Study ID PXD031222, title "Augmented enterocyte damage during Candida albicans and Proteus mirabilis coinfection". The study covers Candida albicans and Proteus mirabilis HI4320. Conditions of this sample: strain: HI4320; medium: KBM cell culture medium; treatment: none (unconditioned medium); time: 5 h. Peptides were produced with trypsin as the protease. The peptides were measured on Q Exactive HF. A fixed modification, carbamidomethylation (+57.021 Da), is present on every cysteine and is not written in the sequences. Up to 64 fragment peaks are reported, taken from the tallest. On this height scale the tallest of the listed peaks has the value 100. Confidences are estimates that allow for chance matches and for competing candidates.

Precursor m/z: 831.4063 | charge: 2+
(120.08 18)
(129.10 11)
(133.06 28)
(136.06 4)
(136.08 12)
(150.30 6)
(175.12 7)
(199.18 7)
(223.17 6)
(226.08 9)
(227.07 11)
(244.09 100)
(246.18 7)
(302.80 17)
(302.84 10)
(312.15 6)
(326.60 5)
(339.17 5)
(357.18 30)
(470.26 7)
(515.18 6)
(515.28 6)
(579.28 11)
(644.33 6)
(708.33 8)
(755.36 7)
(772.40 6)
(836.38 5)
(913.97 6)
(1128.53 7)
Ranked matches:
  DQLLENLQEGM[+15.9949]EVK [99%]
PTMs: oxidation on M11 | Formula: C69H116N18O27S | Matched intensity: 55% | Backbone bonds with an ion: 7 of 13 | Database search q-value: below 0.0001 | Species: Proteus mirabilis
Peaks accounted for: 244.09 b2; 357.18 b3; 579.28 y5; 227.07 b2-NH3; 129.10 y1-H2O; 226.08 b2-H2O; 708.33 y6; 246.18 y2; 470.26 b4; 836.38 y7; 339.17 b3-H2O